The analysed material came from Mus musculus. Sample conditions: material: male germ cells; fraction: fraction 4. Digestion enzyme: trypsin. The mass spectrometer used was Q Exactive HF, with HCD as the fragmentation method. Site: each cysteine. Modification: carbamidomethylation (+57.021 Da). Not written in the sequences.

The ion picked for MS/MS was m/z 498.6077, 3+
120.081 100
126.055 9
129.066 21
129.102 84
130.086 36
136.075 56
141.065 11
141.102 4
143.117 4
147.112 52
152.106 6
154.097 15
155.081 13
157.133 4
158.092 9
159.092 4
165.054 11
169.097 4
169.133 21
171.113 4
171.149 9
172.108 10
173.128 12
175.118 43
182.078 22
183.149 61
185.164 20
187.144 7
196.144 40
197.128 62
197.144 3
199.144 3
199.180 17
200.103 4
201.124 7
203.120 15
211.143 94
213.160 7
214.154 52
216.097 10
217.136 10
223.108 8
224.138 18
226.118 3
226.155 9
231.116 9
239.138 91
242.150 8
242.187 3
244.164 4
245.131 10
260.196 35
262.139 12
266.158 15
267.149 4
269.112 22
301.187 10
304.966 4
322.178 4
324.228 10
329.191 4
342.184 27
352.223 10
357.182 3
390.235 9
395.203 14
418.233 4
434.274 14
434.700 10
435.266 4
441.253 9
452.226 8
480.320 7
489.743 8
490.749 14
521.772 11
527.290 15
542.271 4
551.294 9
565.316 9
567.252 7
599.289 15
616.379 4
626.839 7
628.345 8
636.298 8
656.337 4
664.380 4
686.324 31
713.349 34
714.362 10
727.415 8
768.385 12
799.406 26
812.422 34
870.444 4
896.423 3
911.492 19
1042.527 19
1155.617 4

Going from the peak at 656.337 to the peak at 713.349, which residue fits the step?
Observed 57.012, residue mass 57.021, matched to glycine (G).

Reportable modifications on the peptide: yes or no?
The answer is no.

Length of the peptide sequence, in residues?
Residues: 13.

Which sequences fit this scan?
QLPLMVVGEHKDK
Chance of being right: 99%
Lower-ranked matches: n/a

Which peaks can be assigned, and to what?
y1-H2O = 129.102 | y1-NH3 = 130.086 | y1 = 147.112 | a2 = 214.154 | b2-H2O = 224.138 | b2 = 242.150 | y2 = 262.139 | b3-NH3 = 322.178 | internal LPL = 324.228 | internal PLM = 342.184 | y6++ = 357.182 | y3 = 390.235 | internal EHK = 395.203 | b4-H2O = 434.274 | internal PLMV = 441.253 | internal GEHK = 452.226 | y9++ = 521.772 | y4 = 527.290 | b5-H2O = 565.316 | y11++ = 626.839 | y5 = 656.337 | b6-H2O = 664.380 | y6 = 713.349 | y7 = 812.422 | y8 = 911.492 | y9 = 1042.527 | y10 = 1155.617

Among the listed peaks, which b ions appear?
b2.